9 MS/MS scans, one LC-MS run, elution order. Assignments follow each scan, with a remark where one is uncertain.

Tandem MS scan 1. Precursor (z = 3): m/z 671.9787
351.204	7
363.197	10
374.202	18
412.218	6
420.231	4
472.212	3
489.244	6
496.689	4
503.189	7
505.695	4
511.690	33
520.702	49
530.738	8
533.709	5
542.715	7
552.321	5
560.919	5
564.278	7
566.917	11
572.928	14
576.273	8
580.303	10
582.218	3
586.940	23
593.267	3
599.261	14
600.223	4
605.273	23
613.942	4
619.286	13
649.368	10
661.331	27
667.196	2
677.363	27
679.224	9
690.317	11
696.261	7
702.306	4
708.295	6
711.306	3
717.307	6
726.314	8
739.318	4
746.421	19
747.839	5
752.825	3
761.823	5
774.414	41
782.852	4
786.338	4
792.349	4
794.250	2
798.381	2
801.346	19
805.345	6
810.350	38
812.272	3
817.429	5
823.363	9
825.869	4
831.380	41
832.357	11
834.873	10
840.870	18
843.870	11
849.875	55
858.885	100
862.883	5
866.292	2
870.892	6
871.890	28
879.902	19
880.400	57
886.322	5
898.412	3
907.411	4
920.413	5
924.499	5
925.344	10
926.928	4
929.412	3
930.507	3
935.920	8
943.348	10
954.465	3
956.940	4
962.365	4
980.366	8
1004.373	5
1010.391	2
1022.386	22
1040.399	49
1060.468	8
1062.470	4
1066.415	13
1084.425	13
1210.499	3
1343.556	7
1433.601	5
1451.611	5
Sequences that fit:
1. VGPPPAPSGGLPGTDNSDQAR, carrying an aluminium ion in place of three protons (+23.958 Da) at an undetermined site (toss-up)
Precursor neutral mass: 2012.914 Da
What each peak is:
* 871.890 = y18-H2O++
* 599.261 = y11++
* 1066.415 = y10-H2O
* 1084.425 = y10
* 832.357 = y17++
* 690.317 = y6
* 823.363 = y17-H2O++
* 576.273 = y5
* 542.715 = y10++
* 351.204 = b4
* 489.244 = y4
* 920.413 = y19-H2O++
* 817.429 = b10
* 533.709 = y10-H2O++
* 739.318 = y15-H2O++
* 812.272 = y7-NH3
* 929.412 = y19++
* 930.507 = b11
* 472.212 = y4-NH3

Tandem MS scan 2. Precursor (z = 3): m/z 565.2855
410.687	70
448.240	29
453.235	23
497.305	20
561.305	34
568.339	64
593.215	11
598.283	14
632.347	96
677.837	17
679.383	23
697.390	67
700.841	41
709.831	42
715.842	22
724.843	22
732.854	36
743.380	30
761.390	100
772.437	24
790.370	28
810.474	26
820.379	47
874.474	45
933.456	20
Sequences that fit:
1. VKPSSPAELEALM[+15.9949]GPK and an aluminium ion in place of three protons (+23.958 Da), position not fixed by the fragments (toss-up)
Precursor neutral mass: 1692.835 Da
What each peak is:
* 761.390 = y7
* 632.347 = y6
* 410.687 = b8++
* 697.390 = y7-CH4SO
* 820.379 = b8
* 874.474 = y8
* 561.305 = y5
* 743.380 = y7-H2O
* 810.474 = y8-CH4SO
* 724.843 = y14-H2O++
* 497.305 = y5-CH4SO
* 933.456 = b9
* 598.283 = y11++
* 593.215 = int. PSSPAE[+23.9581]

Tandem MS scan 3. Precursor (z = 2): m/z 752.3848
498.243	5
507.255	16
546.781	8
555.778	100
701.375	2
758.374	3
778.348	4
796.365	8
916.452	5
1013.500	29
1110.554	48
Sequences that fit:
1. FFVPPGTGGGGGGTPAK (very likely)
PTMs: none
Chemical formula: C69H102N18O20
Theoretical neutral mass: 1502.7518 Da
Bonds covered: 4 of 16
Precursor neutral mass: 1502.755 Da
Residues whose order the peaks leave open: F1-V3, G6-T7, G8-K17
What each peak is:
* 555.778 = y14++
* 1110.554 = y14
* 1013.500 = y13
* 507.255 = y13++
* 546.781 = y14-H2O++
* 498.243 = y13-H2O++
* 916.452 = y12
* 758.374 = y10

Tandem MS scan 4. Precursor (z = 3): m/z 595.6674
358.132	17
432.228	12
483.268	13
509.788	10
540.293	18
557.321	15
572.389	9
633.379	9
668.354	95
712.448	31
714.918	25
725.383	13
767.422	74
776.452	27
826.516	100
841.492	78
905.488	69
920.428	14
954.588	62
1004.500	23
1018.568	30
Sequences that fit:
1. HVVFGQVIEGM[+15.9949]K[+57.0215]LVR (likely)
Precursor neutral mass: 1783.980 Da
What each peak is:
* 668.354 = b6
* 841.492 = y7-CH4SO
* 767.422 = b7
* 905.488 = y7
* 712.448 = y6-CH4SO
* 1018.568 = y8
* 776.452 = y6
* 540.293 = b5
* 483.268 = b4
* 432.228 = int. VFGQ
* 509.788 = y8++
* 572.389 = y4

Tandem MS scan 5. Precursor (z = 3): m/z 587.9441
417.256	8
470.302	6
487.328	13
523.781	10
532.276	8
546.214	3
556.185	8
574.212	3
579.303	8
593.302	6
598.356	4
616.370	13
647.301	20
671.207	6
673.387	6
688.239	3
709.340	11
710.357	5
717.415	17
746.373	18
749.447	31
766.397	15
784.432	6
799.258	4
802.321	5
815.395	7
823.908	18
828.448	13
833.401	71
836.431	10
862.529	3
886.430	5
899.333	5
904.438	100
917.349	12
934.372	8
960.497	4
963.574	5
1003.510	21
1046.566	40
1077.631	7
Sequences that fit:
1. FVSESVEDQTEQVLK, carrying an aluminium ion in place of three protons (+23.958 Da) at an undetermined site (toss-up)
Precursor neutral mass: 1760.810 Da
What each peak is:
* 717.415 = y6
* 828.448 = y7-NH3
* 487.328 = y4
* 616.370 = y5
* 917.349 = b8
* 470.302 = y4-NH3
* 802.321 = b7
* 899.333 = b8-H2O
* 598.356 = y5-H2O
* 960.497 = y8
* 546.214 = a5
* 574.212 = b5

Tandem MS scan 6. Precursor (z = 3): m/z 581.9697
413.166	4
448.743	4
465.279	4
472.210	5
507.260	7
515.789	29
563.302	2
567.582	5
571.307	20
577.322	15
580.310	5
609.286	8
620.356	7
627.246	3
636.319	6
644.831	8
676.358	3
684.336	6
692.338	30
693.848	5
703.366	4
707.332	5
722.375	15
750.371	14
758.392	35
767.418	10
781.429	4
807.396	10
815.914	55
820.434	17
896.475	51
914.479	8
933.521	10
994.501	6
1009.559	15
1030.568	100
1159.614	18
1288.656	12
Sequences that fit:
1. LDLNEEPLKDW[+15.9949]VTR (likely)
Precursor neutral mass: 1742.887 Da
What each peak is:
* 1030.568 = y8
* 815.914 = y13++
* 758.392 = y12++
* 692.338 = y5
* 515.789 = y8++
* 571.307 = y9-H2O++
* 1159.614 = y9
* 820.434 = y6
* 1288.656 = y10
* 807.396 = y13-NH3++
* 933.521 = y7
* 644.831 = y10++
* 636.319 = y10-NH3++
* 580.310 = y9++

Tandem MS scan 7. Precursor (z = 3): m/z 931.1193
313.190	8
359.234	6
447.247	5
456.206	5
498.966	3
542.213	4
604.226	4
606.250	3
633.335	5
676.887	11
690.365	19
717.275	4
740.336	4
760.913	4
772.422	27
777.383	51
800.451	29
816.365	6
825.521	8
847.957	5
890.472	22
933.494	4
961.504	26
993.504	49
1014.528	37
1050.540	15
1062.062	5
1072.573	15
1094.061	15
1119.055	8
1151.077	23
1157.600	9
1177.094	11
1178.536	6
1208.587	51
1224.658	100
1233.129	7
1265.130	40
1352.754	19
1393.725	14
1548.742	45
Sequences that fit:
1. MEIDDSIGM[+15.9949]SGEGVKPLPNDITDALR via the M+2 peak (very likely)
PTMs: oxidation on M9
Chemical formula: C116H193N31O44S2
Theoretical neutral mass: 2788.3259 Da
Bonds covered: 9 of 25
Precursor neutral mass: 2790.336 Da (M+2 peak)
Residues whose order the peaks leave open: M1-E2, S6-I7, G8-S10, G11-V14, P16-L17, P18-R26
What each peak is:
* 1224.658 = y11
* 1208.587 = y23++
* 993.504 = y19++
* 1265.130 = y24++
* 1014.528 = y9
* 961.504 = y19-CH4SO++
* 1151.077 = y22++
* 1352.754 = y12
* 676.887 = y12++
* 1233.129 = y24-CH4SO++
* 847.957 = y16++
* 604.226 = b5

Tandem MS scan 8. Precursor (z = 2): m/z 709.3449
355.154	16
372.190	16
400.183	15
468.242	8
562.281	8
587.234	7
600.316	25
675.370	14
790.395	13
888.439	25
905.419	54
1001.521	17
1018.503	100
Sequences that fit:
1. DGNILDDLNEATK (very likely)
PTMs: none
Chemical formula: C58H96N16O25
Theoretical neutral mass: 1416.6733 Da
Bonds covered: 5 of 12
Precursor neutral mass: 1416.675 Da
Residues whose order the peaks leave open: D1-I4, N9-K13
What each peak is:
* 1018.503 = y9
* 905.419 = y8
* 372.190 = a4
* 400.183 = b4
* 675.370 = y6
* 790.395 = y7
* 562.281 = y5

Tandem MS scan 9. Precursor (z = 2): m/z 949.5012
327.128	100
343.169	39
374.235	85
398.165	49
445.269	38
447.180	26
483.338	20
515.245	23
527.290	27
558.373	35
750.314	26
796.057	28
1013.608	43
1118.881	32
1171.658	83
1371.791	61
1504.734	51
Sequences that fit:
1. YYAETVSALNEVLAK[+57.0215]LG (long shot)
Precursor neutral mass: 1896.988 Da
What each peak is:
* 327.128 = b2
* 374.235 = y3
* 1171.658 = y11
* 1371.791 = y13
* 398.165 = b3
* 1013.608 = y9
* 445.269 = y4

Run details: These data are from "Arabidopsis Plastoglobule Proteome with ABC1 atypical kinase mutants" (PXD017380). Sample species: Arabidopsis thaliana. Sample conditions: strain: Col-0; time: 2.5 weeks growth; medium: soil, 16 hour photoperiod. The protease here was trypsin. Data were collected on Q Exactive.